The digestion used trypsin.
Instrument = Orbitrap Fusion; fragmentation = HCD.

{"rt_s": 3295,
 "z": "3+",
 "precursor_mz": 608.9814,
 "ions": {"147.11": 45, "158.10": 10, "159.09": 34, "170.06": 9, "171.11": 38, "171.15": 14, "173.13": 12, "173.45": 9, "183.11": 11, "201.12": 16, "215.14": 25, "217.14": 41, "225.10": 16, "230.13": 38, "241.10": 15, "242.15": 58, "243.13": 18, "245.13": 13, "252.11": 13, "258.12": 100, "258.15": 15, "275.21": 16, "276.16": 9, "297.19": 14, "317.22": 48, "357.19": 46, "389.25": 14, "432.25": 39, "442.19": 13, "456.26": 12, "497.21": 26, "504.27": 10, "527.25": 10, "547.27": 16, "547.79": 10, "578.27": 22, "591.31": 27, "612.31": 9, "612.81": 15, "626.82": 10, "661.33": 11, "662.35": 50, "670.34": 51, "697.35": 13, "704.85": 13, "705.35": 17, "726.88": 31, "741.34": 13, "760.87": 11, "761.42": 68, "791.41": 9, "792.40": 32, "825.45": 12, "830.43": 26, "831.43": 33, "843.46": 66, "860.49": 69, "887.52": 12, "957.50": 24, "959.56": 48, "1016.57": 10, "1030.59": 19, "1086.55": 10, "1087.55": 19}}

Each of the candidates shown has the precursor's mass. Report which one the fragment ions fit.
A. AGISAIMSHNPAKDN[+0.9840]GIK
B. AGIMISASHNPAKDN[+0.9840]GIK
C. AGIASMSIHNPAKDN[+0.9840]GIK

Candidate B. The number of matched b and y ions is 11 for A, 13 for B and 10 for C.

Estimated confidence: 0.99
Fragment ions: 147.11 y1 | 317.22 y3 | 432.25 y4 | 547.27 y5 | 843.46 y8 | 957.50 y9 | 547.79 y10^2 | 626.82 y12^2 | 670.34 y13^2 | 726.88 y14^2 | 792.40 y15^2 | 242.15 b3 | 697.35 b14^2 | 825.45 y8-H2O | 661.33 y13-H2O^2 | 297.19 internal PAK | 527.25 internal PAKDN[+0.9840]